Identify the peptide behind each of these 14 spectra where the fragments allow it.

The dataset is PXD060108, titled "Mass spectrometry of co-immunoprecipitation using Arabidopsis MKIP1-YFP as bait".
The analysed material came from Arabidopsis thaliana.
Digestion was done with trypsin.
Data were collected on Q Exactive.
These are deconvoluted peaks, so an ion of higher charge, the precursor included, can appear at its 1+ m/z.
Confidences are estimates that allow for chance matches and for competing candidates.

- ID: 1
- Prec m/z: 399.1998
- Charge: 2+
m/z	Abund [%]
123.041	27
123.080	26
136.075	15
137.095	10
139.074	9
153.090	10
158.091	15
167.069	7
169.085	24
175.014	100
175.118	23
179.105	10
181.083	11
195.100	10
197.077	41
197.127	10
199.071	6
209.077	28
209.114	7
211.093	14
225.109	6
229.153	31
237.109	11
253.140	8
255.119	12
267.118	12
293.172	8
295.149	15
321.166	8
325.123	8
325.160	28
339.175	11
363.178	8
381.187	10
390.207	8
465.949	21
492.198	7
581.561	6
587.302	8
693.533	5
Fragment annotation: -
Plausible peptides: unknown

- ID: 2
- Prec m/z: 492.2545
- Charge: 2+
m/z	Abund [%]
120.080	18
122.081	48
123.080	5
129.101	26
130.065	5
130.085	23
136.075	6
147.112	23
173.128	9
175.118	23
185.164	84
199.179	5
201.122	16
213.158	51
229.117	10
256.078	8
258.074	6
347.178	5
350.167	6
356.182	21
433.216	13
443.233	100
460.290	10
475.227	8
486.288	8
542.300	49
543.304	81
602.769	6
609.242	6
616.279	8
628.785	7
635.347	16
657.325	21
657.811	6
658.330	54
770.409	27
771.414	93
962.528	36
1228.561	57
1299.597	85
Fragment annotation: -
Plausible peptides: no confident match

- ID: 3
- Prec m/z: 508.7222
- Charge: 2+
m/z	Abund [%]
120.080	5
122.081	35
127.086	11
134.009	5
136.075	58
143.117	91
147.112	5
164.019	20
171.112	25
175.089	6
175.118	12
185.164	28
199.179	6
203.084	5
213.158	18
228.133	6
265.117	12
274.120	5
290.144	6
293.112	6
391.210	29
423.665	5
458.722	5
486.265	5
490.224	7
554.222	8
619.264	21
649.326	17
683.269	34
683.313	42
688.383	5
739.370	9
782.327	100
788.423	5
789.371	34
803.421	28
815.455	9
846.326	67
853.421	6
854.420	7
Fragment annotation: -
Plausible peptides: unknown

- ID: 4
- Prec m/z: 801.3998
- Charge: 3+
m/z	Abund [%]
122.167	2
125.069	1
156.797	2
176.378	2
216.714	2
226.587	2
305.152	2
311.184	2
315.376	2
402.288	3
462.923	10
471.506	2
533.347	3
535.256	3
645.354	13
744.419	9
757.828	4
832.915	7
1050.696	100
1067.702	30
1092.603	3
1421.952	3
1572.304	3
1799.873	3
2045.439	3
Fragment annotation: -
Plausible peptides: unidentified

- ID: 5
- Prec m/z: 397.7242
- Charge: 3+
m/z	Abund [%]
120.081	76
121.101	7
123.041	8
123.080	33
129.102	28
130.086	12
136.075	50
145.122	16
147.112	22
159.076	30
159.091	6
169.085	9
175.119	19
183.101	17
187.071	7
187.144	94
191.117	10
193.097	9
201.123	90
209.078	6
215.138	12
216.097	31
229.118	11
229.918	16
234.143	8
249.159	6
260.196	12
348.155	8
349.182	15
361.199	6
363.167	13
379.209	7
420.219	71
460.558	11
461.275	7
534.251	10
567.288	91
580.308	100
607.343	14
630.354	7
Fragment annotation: -
Plausible peptides: no confident match

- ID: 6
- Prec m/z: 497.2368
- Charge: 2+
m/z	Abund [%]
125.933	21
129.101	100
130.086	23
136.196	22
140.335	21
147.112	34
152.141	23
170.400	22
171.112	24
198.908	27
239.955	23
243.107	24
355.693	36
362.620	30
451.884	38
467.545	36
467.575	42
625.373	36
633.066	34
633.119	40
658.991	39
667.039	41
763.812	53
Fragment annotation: -
Plausible peptides: no reliable match

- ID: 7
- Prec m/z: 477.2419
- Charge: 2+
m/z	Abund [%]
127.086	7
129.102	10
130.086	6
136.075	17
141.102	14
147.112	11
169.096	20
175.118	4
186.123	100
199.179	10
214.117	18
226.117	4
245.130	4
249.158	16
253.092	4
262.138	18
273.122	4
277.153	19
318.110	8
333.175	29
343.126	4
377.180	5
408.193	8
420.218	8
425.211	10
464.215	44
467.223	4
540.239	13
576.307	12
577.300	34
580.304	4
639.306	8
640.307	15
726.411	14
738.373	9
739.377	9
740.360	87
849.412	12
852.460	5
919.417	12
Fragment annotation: -
Plausible peptides: none found

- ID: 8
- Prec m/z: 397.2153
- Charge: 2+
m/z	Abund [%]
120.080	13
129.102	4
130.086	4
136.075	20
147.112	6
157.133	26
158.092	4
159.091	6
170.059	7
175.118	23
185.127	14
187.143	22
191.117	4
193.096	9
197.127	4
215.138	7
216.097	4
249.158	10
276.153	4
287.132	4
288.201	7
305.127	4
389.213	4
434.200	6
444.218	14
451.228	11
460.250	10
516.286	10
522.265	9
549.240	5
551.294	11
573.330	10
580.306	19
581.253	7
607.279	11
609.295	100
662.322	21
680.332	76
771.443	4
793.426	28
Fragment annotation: 175.118 is y1, 451.228 is y3, 522.265 is y4, 609.295 is y5, 680.332 is y6, 185.127 is b2, 158.092 is y1-NH3, 287.132 is y2-NH3, 434.200 is y3-NH3, 662.322 is y6-H2O, 157.133 is a2, 120.080 is immonium F
Plausible peptides:
#1 IASAFER (0.90)
Order not shown by the fragments: F5-E6

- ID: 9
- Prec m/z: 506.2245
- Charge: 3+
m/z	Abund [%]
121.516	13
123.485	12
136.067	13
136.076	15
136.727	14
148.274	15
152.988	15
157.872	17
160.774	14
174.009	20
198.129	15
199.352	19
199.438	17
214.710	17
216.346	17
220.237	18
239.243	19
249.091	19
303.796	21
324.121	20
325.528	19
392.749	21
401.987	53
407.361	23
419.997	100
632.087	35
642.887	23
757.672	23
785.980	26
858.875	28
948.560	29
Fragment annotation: -
Plausible peptides: not identified

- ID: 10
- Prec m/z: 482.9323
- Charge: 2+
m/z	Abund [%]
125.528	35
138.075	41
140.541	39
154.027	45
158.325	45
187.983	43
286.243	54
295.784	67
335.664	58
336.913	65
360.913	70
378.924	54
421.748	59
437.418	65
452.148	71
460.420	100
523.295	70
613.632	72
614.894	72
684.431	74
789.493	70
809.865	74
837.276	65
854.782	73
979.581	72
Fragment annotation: -
Plausible peptides: none found

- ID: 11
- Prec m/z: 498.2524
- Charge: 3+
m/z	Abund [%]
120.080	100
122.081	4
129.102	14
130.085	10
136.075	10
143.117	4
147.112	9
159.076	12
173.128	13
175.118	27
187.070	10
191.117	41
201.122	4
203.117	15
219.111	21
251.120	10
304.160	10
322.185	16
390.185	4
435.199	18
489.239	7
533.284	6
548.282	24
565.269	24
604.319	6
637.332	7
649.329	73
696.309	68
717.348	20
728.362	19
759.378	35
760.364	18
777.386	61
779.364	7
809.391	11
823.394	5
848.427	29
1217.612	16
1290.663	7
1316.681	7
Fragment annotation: -
Plausible peptides: no peptide assigned

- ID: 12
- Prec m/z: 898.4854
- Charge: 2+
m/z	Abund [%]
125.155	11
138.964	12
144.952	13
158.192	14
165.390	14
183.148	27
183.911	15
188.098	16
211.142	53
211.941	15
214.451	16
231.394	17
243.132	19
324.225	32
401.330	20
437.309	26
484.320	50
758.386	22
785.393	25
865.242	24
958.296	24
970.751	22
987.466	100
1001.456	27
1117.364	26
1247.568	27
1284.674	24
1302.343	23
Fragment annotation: 987.466 is y8, 785.393 is y13++, 324.225 is b3, 437.309 is b4
Plausible peptides:
#1 ILPLLMQPTLEDQER (0.50)
#2 other (0.50)

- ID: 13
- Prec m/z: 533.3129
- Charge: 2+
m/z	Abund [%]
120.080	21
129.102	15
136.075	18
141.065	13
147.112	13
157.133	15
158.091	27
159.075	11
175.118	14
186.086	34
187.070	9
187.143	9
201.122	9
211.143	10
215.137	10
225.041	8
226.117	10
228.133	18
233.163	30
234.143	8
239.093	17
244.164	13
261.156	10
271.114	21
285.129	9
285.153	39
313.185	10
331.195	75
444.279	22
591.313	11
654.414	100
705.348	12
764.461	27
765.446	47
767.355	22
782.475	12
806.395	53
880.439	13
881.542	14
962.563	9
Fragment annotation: -
Plausible peptides: unknown

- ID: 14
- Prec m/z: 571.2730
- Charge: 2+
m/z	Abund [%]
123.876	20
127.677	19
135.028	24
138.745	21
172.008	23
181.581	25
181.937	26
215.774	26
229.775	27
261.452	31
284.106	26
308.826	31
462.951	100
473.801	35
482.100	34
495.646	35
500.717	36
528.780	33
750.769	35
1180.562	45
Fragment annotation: -
Plausible peptides: no reliable match